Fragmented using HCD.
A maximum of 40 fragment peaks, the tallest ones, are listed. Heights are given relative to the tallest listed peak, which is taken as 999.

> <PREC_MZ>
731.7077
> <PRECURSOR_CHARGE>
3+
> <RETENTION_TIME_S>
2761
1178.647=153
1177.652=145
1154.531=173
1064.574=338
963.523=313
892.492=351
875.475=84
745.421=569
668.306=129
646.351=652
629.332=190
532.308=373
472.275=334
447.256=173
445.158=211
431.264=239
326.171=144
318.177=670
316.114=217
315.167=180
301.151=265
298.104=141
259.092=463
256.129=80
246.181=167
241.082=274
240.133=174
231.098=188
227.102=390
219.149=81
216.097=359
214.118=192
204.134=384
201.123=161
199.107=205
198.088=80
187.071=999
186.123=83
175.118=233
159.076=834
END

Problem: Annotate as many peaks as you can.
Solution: 204.134 (y2 +GK); 318.177 (y3 +N); 431.264 (y4 +L); 532.308 (y5 +T); 646.351 (y6 +N); 745.421 (y7 +V); 892.492 (y8 +F); 963.523 (y9 +A); 1064.574 (y10 +T); 1177.652 (y11 +L); 187.071 (b2 +GE); 316.114 (b3 +E); 445.158 (b4 +E); 186.123 (y2-H2O); 301.151 (y3-NH3); 315.167 (y6-NH3^2+); 298.104 (b3-H2O); 159.076 (a2); 198.088 (NT-H2O internal); 214.118 (VN internal); 216.097 (NT internal); 231.098 (TE internal); 241.082 (EE-H2O internal); 259.092 (EE internal); 472.275 (TEKL internal); 1178.647 (y11 isotope)

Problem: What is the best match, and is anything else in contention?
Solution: GEEEVNTEKLTAFVNTLNGK - confident, 99%

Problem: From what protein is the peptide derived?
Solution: Putative PIP5K1A and PSMD4-like protein (PIPSL, A2A3N6), residues 629 to 648 (not unique: other genes encoding it, 1).

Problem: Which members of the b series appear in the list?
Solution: b2, b3 and b4.

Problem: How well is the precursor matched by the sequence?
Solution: Using the theoretical m/z of 731.7060, one obtains an error of +2.4 ppm.

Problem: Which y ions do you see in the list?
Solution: y2, y3, y4, y5, y6, y7, y8, y9, y10 and y11.